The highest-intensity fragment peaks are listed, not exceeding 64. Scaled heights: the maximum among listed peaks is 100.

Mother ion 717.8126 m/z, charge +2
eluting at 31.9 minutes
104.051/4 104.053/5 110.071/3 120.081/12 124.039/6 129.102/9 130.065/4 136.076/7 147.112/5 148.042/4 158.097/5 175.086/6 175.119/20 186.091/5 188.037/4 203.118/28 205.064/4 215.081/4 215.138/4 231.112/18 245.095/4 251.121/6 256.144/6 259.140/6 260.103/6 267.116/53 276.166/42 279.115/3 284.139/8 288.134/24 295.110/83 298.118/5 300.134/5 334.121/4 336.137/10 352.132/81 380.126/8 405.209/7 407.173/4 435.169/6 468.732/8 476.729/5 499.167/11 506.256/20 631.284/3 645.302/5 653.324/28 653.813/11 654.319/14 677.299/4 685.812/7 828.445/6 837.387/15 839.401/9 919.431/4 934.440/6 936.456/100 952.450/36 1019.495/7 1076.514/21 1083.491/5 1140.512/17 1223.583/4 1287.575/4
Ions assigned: {"936.456": "y7", "295.110": "b2", "352.132": "b3", "267.116": "a2", "276.166": "y2", "653.324": "y5", "288.134": "b3-CH4SO", "1076.514": "y9-CH4SO", "506.256": "y4", "175.119": "y1", "231.112": "b2-CH4SO", "1140.512": "y9", "120.081": "imm. F", "499.167": "b4", "839.401": "y6", "284.139": "internal PW", "468.732": "y7²⁺", "1019.495": "y8-CH4SO", "405.209": "y3", "685.812": "p-CH4SO²⁺", "435.169": "b4-CH4SO", "256.144": "internal PW-CO", "259.140": "y2-NH3", "1083.491": "y8", "104.053": "imm. M", "919.431": "y7-NH3", "334.121": "b3-H2O", "1223.583": "y10-CH4SO", "205.064": "internal GM[Oxidation]", "245.095": "internal M[Oxidation]P", "1287.575": "y10"}
Peptide matches: {"M[Oxidation]FGM[Oxidation]PWFTETR": 0.99}
Calculated monoisotopic mass: 1433.6108 Da | Precursor error: -0.1 ppm | Explained intensity: 71% | Bonds covered: 10 of 10 | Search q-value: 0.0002 | Protein match: Extracellular solute-binding protein family 1 (Cthe_1020, A3DE73) | Taxon: Acetivibrio thermocellus | Precursor neutral mass: 1433.611 Da | Order not shown by the fragments: none

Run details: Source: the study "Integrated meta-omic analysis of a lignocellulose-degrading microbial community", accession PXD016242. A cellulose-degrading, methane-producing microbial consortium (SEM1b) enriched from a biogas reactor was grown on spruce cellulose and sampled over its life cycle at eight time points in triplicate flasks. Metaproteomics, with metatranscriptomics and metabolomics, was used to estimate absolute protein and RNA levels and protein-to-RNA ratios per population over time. Experimental condition: organism: SEM1b microbial consortium (Ruminiclostridium thermocellum, Coprothermobacter proteolyticus, Methanothermobacter thermautotrophicus and others); material: cells from culture; medium: spruce cellulose medium; time: 13 h. The peptides result from digestion with trypsin. Recorded with HCD fragmentation (instrument: Q Exactive).